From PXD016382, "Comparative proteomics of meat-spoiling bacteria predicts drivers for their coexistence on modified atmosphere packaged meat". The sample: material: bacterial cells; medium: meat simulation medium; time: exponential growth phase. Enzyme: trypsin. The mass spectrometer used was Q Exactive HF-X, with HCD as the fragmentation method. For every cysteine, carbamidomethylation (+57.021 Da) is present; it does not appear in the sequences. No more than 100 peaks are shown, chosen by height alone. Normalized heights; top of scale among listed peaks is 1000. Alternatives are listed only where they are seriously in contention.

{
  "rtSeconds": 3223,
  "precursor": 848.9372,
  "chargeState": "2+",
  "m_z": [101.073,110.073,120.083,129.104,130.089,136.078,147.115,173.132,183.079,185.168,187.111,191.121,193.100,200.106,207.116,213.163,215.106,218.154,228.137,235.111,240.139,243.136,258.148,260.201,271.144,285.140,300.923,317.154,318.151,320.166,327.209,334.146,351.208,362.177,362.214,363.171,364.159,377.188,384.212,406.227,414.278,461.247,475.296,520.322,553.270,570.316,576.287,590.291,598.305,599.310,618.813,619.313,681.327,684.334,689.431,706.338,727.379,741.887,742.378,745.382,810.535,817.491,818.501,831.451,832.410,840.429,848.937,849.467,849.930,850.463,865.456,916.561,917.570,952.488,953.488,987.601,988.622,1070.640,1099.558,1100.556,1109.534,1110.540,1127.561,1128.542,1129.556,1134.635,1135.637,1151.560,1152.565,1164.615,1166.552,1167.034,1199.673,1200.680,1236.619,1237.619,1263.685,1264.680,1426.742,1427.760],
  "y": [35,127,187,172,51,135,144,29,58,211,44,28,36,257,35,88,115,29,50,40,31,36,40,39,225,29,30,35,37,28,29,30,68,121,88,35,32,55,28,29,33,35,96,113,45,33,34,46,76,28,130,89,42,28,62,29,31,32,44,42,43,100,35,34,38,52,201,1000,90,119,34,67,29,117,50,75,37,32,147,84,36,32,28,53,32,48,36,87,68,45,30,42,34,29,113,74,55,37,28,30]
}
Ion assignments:
ion	m/z
y1	147.115
y2	218.154
y4	362.214
y5	475.296
y7	689.431
y8	817.491
y9	916.561
y10	987.601
y11	1134.635
y12	1263.685
y13	1426.742
b2	200.106
b3	271.144
y1-H2O	129.104
y1-NH3	130.089
y11-CH4SO	1070.640
b2-NH3	183.079
precursor-NH3++	840.429
internal IGS-H2O	240.139
internal IGS	258.148
internal M[Oxidation]AV	318.151
internal QAY	363.171
internal AYE	364.159
Imm-Q	101.073
Imm-Y	136.078
y8 M+1	818.501
y9 M+1	917.570
y11 M+1	1135.637
y12 M+1	1264.680
Matches:
* AQAYEM[Oxidation]AVQTIIGSAK (90%)
PTMs: oxidation on M6 | Calculated monoisotopic mass: 1695.8502 Da | Mass error: +5.7 ppm | Share of listed intensity explained: 29% | Bonds covered: 12 of 15 | Protein match: Pyrroline-5-carboxylate reductase (proC, A0A1D2LJ51) | Location: 198-213 | Observed mass: 1695.860 Da